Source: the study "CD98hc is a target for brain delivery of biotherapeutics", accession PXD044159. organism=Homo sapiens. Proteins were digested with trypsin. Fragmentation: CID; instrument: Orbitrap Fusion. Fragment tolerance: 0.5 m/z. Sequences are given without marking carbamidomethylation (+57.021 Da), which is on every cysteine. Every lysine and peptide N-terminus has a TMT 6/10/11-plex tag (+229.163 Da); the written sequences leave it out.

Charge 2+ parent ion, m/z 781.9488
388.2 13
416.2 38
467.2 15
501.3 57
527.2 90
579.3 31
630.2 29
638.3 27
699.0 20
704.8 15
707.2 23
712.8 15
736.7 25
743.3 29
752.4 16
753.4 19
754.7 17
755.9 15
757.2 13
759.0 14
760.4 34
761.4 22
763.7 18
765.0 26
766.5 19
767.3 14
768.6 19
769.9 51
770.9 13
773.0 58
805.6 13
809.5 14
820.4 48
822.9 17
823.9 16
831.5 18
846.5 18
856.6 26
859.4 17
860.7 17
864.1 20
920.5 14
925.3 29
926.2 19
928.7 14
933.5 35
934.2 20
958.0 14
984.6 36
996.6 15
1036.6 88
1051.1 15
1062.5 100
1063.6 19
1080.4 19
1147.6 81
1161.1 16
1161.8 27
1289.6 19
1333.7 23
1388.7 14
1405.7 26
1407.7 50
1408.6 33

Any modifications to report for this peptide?
None.

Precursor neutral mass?
The m/z less the proton mass (1.00728), all multiplied by 2, is 1561.883 Da.

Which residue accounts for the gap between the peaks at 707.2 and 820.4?
Here the gap is 113.2, a match for leucine or isoleucine (L/I) with its residue mass of 113.1.

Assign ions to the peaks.
501.3 → y(4)
630.2 → y(5)
743.3 → y(6)
856.6 → y(7)
984.6 → y(8)
1147.6 → y(9)
416.2 → b(1)
579.3 → b(2)
707.2 → b(3)
820.4 → b(4)
933.5 → b(5)
1062.5 → b(6)
1289.6 → b(8)
1388.7 → b(9)
388.2 → a(1)
773.0 → p-H2O++
1063.6 → b(6) iso1

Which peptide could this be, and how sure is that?
1. WYQLLEVQVR: very strong, 99%

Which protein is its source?
Antigen peptide transporter 1 (TAP1, Q03518), residues 348 to 357.